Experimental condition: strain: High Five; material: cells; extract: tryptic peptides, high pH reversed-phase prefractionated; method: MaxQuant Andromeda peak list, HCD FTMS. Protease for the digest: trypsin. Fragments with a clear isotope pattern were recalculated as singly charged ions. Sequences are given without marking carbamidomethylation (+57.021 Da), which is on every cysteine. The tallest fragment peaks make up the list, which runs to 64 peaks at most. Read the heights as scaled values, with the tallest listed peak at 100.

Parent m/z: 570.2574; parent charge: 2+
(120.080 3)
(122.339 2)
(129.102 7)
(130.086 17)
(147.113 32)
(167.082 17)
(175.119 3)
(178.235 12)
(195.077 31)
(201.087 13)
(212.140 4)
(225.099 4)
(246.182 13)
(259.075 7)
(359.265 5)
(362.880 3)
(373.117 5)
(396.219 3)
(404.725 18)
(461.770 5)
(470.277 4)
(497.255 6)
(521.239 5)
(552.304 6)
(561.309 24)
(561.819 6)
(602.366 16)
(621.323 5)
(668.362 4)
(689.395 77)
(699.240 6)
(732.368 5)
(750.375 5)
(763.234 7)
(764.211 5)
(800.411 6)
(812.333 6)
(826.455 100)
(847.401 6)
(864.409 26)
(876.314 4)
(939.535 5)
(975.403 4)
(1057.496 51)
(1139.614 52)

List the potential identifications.
1. QM(+15.99)NEM(+15.99)DLVK, firm, 99%

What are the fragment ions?
129.102 -> y1-H2O | 130.086 -> y1-NH3 | 147.113 -> y1 | 246.182 -> y2 | 259.075 -> b2-NH3 | 359.265 -> y3 | 373.117 -> b3-NH3 | 621.323 -> y5 | 732.368 -> y6-H2O | 750.375 -> y6 | 763.234 -> b6-H2O | 764.211 -> b6-NH3 | 800.411 -> y7-CH4SO | 847.401 -> y7-NH3 | 864.409 -> y7 | 876.314 -> b7-H2O | 975.403 -> b8-H2O

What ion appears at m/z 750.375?
For m/z 750.375, the assignment is y6: the last 6 residues (EMDLVK), charge 1+.

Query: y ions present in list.
y1, y2, y3, y5, y6 and y7.

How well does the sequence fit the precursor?
Calculated m/z 570.2572 implies an error of +0.4 ppm.

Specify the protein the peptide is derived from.
Beta-lactamase-like protein 2 homolog (LOC113501039, A0A7E5WBM1, Trichoplusia ni), residues 233 to 241.